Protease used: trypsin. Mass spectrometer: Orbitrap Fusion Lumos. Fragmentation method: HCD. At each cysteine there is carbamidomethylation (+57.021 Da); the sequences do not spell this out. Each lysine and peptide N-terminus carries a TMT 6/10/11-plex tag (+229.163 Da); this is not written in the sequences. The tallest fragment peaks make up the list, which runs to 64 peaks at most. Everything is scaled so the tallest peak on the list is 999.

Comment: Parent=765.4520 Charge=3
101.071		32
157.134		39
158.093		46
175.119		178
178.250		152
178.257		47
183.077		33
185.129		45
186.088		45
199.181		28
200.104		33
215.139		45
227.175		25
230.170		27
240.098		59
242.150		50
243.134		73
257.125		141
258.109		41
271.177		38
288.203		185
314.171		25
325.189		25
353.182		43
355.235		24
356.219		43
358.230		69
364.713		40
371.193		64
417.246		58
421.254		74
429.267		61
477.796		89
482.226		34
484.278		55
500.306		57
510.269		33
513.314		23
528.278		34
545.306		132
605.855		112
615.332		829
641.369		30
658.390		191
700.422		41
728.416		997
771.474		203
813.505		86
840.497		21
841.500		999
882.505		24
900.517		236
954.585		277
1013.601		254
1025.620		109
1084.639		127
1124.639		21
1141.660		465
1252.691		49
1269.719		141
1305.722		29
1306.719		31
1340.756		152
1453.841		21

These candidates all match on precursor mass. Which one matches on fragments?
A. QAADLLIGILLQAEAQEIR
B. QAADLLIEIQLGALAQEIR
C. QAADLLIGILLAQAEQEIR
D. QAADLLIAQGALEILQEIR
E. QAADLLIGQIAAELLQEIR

D
Count the b and y ions that match: 14 for A, 14 for B, 14 for C, 21 for D and 17 for E.

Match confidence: confident
Peak labels: 175.12: y1+ +R; 288.20: y2+ +I; 417.25: y3+ +E; 545.31: y4+ +Q; 658.39: y5+ +L; 771.47: y6+ +I; 900.52: y7+ +E; 1013.60: y8+ +L; 1084.64: y9+ +A; 1141.66: y10+ +G; 1269.72: y11+ +Q; 1340.76: y12+ +A; 1453.84: y13+ +I; 358.23: b1+ +Q; 429.27: b2+ +A; 500.31: b3+ +A; 615.33: b4+ +D; 728.42: b5+ +L; 841.50: b6+ +L; 954.59: b7+ +I; 1025.62: b8+ +A; 158.09: y1-NH3+; 271.18: y2-NH3+; 528.28: y4-NH3+; 641.37: y5-NH3+; 882.51: y7-H2O+; 1124.64: y10-NH3+; 1252.69: y11-NH3+; 700.42: a5+; 813.51: a6+; 157.13: internal-IA-CO; 185.13: internal-IA; 186.09: internal-QG; 199.18: internal-LL-CO; 200.10: internal-AQ; 215.14: internal-LE-CO; 227.18: internal-LL; 240.10: internal-QE-H2O; 242.15: internal-LQ; 243.13: internal-LE; 257.13: internal-AQG; 258.11: internal-QE; 314.17: internal-ALE; 353.18: internal-LQE-H2O; 355.24: internal-ILQ; 356.22: internal-LEI; 371.19: internal-LQE; 484.28: internal-EILQ; 101.07: imm Q; 230.17: cleaved tag